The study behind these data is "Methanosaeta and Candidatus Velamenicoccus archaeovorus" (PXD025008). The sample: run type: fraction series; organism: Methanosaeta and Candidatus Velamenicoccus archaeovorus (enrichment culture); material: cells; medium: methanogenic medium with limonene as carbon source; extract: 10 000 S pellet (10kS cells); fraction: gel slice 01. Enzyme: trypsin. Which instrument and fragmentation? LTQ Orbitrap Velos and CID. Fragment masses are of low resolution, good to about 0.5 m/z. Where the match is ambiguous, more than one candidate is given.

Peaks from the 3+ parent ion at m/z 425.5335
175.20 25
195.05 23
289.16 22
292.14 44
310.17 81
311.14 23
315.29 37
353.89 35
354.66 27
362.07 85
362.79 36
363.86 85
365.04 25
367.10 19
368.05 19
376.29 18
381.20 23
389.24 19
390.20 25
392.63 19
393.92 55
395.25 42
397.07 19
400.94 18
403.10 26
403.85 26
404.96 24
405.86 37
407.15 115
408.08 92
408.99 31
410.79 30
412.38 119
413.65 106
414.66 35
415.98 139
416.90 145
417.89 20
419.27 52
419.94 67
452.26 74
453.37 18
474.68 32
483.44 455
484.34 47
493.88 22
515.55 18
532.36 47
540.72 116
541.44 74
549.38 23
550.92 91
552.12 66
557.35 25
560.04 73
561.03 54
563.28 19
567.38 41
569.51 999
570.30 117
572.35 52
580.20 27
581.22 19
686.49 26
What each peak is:
175.20	y1
195.05	b2
289.16	y2
292.14	b3-H2O
310.17	b3
412.38	b7++
452.26	y3
453.37	y3 M+1
483.44	y7++
540.72	y8++
550.92	b9++
567.38	y4
569.51	y9++
Candidate peptides: {"HGDLERDYNR": "99%"}
Modified residues: none
Elemental formula: C52H79N19O19
Calculated mass: 1273.5800 Da
Backbone bonds with an ion: 7 of 9
Order taken from the database: L4-R6